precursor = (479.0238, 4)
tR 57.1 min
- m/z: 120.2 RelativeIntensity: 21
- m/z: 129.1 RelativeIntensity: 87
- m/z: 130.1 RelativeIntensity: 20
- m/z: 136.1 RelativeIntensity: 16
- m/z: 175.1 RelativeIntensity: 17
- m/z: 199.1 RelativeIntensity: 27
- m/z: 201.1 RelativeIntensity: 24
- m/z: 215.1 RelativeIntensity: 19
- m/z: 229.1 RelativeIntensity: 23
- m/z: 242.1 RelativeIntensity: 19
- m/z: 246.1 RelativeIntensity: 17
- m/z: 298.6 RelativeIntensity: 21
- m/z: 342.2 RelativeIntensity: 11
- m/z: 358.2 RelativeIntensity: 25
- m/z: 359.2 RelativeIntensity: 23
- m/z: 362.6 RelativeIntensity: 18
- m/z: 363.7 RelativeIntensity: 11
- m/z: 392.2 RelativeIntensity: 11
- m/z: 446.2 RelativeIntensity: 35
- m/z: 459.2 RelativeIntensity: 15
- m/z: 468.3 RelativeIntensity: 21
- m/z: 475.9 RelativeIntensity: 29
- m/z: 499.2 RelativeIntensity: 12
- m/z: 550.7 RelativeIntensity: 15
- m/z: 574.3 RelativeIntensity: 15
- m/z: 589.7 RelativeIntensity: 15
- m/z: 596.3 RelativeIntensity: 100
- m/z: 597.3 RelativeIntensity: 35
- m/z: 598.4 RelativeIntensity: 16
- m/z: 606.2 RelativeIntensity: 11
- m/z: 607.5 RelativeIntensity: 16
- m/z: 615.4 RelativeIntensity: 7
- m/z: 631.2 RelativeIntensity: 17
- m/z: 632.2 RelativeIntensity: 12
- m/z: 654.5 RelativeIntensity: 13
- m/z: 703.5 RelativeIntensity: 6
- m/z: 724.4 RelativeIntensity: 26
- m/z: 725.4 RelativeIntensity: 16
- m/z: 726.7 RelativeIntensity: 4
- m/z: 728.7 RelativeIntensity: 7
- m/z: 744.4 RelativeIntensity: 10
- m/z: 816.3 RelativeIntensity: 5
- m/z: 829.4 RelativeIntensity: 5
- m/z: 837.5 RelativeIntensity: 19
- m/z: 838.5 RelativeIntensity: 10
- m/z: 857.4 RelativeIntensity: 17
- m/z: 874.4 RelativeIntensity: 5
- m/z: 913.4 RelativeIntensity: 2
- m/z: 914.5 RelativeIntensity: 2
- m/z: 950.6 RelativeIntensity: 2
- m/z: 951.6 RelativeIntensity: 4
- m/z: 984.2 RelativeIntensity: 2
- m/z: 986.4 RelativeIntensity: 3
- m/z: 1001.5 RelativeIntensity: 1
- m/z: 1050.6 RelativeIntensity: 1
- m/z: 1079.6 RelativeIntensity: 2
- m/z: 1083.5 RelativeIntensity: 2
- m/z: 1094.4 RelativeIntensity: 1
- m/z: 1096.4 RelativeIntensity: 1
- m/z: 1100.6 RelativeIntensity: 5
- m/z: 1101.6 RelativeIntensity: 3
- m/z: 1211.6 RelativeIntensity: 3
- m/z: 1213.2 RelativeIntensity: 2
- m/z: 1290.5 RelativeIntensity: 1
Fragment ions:
m/z 120.2: imm. F
m/z 129.1: y1-H2O
m/z 215.1: a2
m/z 298.6: y5++
m/z 358.2: b3
m/z 459.2: b4
m/z 475.9: y8++
m/z 499.2: y4
m/z 589.7: y10++ or b15+++
m/z 596.3: y5
m/z 597.3: y5 iso1
m/z 606.2: b5
m/z 654.5: y11++
m/z 724.4: y6
m/z 837.5: y7
m/z 838.5: y7 iso1
m/z 950.6: y8
What it could be:
  LEDTFEDIIIKPPVRK [confident]
Chemical formula: C88H145N21O26; Calculated monoisotopic mass: 1912.0670 Da; Matched intensity: 48%; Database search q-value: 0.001

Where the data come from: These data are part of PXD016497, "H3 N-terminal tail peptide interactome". Sample from Xenopus laevis. Sample details: material: egg extract; extract: biotinylated H3.3 N-terminal tail peptide pull-down, streptavidin beads. Proteolytic enzyme: trypsin. Instrument: Orbitrap Fusion (fragmentation by HCD). Fragment m/z values are accurate only to about 0.5.